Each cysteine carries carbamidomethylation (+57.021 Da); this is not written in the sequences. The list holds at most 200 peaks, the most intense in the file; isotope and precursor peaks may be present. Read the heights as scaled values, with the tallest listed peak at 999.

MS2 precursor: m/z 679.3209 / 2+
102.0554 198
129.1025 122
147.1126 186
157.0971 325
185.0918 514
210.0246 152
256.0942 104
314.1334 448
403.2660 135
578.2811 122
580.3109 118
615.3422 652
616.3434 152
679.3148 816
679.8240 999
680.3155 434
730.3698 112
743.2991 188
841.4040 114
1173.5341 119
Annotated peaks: 102.06 -> imm(E), 129.10 -> y1-H2O, 147.11 -> y1, 157.10 -> a2, 185.09 -> b2, 314.13 -> b3, 403.27 -> y3, 578.28 -> y9-H2O++, 615.34 -> y5, 616.34 -> y5 13C, 730.37 -> y6, 743.30 -> b6, 841.40 -> y7-NH3
Candidate sequences:
- SPEWQDPDKQK [very strong]
Modified residues: none
Calculated monoisotopic mass: 1356.6310 Da
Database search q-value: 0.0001
Precursor neutral mass: 1356.627 Da
Residues whose order the peaks leave open: S1-P2, W4-Q5, P7-D8, K9-Q10

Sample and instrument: Recorded for this sample: organism: Thalassiosira pseudonana; strain: CCMP1335; material: whole cells; treatment: zinc added (no cobalt); time: log phase; medium: EDTA-buffered trace metal seawater medium. Enzyme: trypsin. Run on Q Exactive.